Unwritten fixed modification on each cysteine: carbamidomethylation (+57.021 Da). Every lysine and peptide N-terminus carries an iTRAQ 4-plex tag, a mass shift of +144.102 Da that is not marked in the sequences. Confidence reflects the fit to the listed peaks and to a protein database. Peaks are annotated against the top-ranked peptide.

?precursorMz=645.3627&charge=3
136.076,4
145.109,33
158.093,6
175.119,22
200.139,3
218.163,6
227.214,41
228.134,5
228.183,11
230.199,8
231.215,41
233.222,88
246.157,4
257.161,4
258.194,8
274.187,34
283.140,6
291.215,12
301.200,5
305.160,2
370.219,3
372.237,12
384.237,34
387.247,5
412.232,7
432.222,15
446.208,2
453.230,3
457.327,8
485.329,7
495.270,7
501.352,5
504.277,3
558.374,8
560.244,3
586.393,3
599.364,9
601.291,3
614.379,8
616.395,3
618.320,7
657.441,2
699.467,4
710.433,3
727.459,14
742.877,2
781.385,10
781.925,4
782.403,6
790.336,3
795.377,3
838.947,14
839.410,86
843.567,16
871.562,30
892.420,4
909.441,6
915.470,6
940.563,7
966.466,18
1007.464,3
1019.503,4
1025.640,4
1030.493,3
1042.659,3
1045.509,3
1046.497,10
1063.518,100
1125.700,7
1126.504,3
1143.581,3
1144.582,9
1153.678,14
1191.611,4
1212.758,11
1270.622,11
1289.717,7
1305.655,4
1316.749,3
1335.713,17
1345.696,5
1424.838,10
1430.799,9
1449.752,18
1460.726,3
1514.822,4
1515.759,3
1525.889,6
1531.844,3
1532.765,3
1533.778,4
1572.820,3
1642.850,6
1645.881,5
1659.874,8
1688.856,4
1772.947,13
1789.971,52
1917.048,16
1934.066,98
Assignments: 1063.518 y9, 1934.066 precursor, 274.187 y2, 145.109 whole tag, 871.562 b5, 175.119 y1, 1449.752 y11, 966.466 y8, 1335.713 y10, 843.567 a5, 838.947 y13++, 372.237 b2, 781.385 y6, 1046.497 y9-NH3, 599.364 b4, 1430.799 b10, 258.194 b1, 230.199 a1, 457.327 a3, 618.320 y5, 909.441 y7, 283.140 int PGQ, 158.093 y1-NH3, 257.161 y2-NH3, 136.076 Y immonium, 781.925 y12++, 892.420 y7-NH3, 1025.640 b7, 1514.822 b11-NH3, 504.277 y4, 1316.749 b9, 601.291 y5-NH3, 1045.509 y9-H2O, 1531.844 b11, 560.244 int PGQYN
ID: LNLNKPGQYNTEVR
Confidence: 99%
Molecular formula: C79[13C]6H140N24[15N]2O25
Intensity explained: 44%
Backbone bonds with an ion: 13 of 13
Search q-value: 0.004
Order not fixed by the main ion series: none

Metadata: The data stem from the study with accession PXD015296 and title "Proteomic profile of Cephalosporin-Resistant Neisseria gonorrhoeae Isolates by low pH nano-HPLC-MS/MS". The sample was taken from Neisseria gonorrhoeae. Experimental condition: material: cells; medium: GC agar; time: 20 h growth; extract: whole-cell lysate, tryptic peptides; itraq channels: reference strain ATCC 49226 (114) and three cephalosporin-resistant clinical isolates (115, 116, 117). The protease here was trypsin. For these measurements the instrument was Q Exactive.